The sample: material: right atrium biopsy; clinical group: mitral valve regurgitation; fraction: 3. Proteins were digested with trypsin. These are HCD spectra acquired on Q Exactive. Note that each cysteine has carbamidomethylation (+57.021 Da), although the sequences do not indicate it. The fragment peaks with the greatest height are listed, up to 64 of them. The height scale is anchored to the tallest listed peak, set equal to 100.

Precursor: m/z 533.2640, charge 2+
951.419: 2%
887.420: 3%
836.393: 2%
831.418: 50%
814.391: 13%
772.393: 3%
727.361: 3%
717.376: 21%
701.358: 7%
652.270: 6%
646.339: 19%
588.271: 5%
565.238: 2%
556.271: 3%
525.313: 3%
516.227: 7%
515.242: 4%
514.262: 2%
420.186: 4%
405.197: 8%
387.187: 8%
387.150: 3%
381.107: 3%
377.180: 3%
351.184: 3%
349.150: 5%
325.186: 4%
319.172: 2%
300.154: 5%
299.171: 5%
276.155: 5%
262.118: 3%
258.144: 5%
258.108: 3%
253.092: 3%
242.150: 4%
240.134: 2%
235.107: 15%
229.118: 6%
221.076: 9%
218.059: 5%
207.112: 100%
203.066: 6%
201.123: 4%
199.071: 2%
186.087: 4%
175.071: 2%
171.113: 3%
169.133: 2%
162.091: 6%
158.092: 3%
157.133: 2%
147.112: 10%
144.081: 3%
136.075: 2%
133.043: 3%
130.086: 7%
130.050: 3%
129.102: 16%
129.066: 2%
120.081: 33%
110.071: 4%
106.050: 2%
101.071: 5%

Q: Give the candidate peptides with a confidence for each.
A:
#1 SFNALQEEK, 0.99

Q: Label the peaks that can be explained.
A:
y1 +K: 147.11
y2 +E: 276.16
y3 +E: 405.20
y5 +LQ: 646.34
y6 +A: 717.38
y7 +N: 831.42
b2 +SF: 235.11
b3 +N: 349.15
b4 +A: 420.19
y1-H2O: 129.10
y1-NH3: 130.09
y2-H2O: 258.14
y3-H2O: 387.19
y4-H2O: 515.24
y4-NH3: 516.23
y7-NH3: 814.39
a2: 207.11
internal NA-CO: 158.09
internal NA: 186.09
internal LQ: 242.15
internal QE: 258.11
internal FN: 262.12
internal NAL: 299.17
internal QEE: 387.15
imm. Q: 101.07
imm. F: 120.08

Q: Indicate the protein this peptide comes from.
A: Golgin subfamily B member 1 (GOLGB1, Q14789), residues 2589 to 2597.

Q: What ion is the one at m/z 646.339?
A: m/z 646.339 is labelled y5, which refers to the last 5 residues (LQEEK), charge 1+.

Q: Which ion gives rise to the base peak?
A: At m/z 207.112: a2, corresponding to the first 2 residues (SF), charge 1+, minus CO.